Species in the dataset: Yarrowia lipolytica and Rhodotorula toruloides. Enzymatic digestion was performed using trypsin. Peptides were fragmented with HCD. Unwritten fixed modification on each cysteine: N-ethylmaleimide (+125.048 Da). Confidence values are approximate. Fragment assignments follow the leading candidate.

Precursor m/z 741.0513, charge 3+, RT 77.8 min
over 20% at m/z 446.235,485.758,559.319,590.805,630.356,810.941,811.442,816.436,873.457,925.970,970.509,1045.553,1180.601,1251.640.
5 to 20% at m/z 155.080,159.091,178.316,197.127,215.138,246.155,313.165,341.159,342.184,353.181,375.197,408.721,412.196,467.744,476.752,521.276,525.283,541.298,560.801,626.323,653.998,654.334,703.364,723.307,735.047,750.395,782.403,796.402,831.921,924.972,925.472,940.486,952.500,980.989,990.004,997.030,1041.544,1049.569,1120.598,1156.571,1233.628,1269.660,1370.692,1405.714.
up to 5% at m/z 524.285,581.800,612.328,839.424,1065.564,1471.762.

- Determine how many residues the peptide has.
  It contains 21 residues.

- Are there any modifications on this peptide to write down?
  No, none to report.

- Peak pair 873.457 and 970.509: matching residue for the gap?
  The residue matching the gap of 97.052 is proline (P), residue mass 97.053.

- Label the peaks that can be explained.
  246.155	y2 +AR
375.197	y3 +E
446.235	y4 +A
559.319	y5 +I
630.356	y6 +A
816.436	y7 +W
408.721	y7²⁺
873.457	y8 +G
970.509	y9 +P
485.758	y9²⁺
1041.544	y10 +A
521.276	y10²⁺
1156.571	y11 +D
1269.660	y12 +L
1370.692	y13 +T
1471.762	y14 +T
940.486	y18²⁺
997.030	y19²⁺ +L
1045.553	y20²⁺ +P
342.184	b3 +MPL
750.395	b7
952.500	b9 +TT
476.752	b9²⁺
1065.564	b10 +L
1180.601	b11 +D
590.805	b11²⁺
1251.640	b12 +A
626.323	b12²⁺
1405.714	b14 +PG
703.364	b14²⁺
796.402	b15²⁺ +W
831.921	b16²⁺ +A
524.285	b5-H2O
467.744	b9-H2O²⁺
581.800	b11-H2O²⁺
1233.628	b12-H2O
735.047	precursor-H2O³⁺
155.080	int. PG
197.127	int. TL-H2O
215.138	int. TL
341.159	int. PGW
412.196	int. APGW
525.283	int. PGWAI
159.091	immonium W

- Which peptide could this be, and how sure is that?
  MPLSIAHTTLDAPGWAIAEAR
Posterior probability: 0.99

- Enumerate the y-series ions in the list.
  y2, y3, y4, y5, y6, y7, y8, y9, y10, y11, y12, y13, y14, y18, y19 and y20.

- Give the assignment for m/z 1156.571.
  m/z 1156.571 represents y11, namely the last 11 residues (DAPGWAIAEAR), charge 1+.